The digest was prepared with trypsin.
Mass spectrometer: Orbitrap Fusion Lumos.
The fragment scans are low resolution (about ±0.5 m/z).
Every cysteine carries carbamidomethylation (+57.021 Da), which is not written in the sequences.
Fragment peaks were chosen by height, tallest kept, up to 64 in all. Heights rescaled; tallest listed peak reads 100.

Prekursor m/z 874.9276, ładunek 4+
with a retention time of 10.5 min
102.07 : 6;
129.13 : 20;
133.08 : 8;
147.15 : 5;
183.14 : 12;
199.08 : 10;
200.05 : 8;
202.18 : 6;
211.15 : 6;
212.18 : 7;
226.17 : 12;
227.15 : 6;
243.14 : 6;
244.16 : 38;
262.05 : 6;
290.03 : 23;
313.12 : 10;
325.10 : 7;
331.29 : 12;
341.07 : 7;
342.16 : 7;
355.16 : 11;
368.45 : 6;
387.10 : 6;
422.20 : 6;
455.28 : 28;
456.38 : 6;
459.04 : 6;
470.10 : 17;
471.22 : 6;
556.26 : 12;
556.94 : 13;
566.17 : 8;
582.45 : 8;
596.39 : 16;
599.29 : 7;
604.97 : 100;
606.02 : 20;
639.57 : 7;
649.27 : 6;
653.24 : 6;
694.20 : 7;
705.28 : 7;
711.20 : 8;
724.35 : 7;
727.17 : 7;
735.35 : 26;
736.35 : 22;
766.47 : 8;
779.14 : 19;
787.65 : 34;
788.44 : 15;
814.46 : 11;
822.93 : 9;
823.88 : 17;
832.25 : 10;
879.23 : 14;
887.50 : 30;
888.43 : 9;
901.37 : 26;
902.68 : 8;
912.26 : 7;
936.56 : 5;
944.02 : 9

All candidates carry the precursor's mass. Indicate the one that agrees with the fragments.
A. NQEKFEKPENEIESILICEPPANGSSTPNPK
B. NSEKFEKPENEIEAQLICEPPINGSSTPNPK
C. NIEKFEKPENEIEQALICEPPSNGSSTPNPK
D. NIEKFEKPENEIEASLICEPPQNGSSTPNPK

Best fit: B
Count of matched b and y ions: 10 for A, 16 for B, 8 for C and 10 for D.

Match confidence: near certain
Peak identities:
- y1-H2O, 129.13
- y1, 147.15
- b2, 202.18
- y2-H2O, 226.17
- y2, 244.16
- b3-H2O, 313.12
- b3, 331.29
- y4, 455.28
- y4 M+1, 456.38
- b4, 459.04
- y5, 556.26
- y12^2, 604.97
- b6, 735.35
- y8 or b13^2, 787.65
- b15^2, 887.50
- y9, 901.37
- b16^2, 944.02